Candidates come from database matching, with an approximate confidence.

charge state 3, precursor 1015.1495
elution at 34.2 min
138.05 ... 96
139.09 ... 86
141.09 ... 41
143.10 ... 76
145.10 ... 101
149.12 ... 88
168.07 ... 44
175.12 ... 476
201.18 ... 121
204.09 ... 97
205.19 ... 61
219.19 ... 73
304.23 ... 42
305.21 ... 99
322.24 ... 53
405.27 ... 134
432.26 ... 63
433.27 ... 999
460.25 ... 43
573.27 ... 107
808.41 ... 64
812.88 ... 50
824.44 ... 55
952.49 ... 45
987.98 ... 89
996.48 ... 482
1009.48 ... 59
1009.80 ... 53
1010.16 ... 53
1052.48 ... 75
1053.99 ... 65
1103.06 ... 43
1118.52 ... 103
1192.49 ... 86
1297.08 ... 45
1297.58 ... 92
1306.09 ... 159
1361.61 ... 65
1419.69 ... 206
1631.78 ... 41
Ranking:
1. (itraq8)-QPYDEN(deam)GFRPDGC(cam)LHQHNILGDR, 90%
Modified residues: an iTRAQ 8-plex tag on the N-terminus, deamidation on N6 and carbamidomethylation on C13
Calculated monoisotopic mass: 3042.4309 Da
Explained intensity: 68%
Backbone bonds with an ion: 10 of 22
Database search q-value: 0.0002
Order not fixed by the main ion series: P2-D4, G7-R9, P10-D11, G12-H15, H17-I19, L20-D22
Interpreted peaks:
mz,ion
175.12,y1
460.25,y4
824.44,y7
952.49,y8
1419.69,y12
1631.78,y14
996.48,y17 2+
1053.99,y18 2+
1118.52,y19 2+
1306.09,y22 2+
433.27,b1
808.41,b4
1052.48,b6
812.88,b11 2+
987.98,y17-NH3 2+
1297.08,y22-H2O 2+
1297.58,y22-NH3 2+
405.27,a1
1009.48,parent-NH3 3+

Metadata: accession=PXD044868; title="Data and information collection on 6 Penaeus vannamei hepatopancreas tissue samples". The sample was prepared from Penaeus vannamei. Recorded for this sample: material: hepatopancreas; treatment: white spot syndrome virus infection; time: 12 h post infection. The proteins underwent trypsin digestion. Instrument | Q Exactive HF.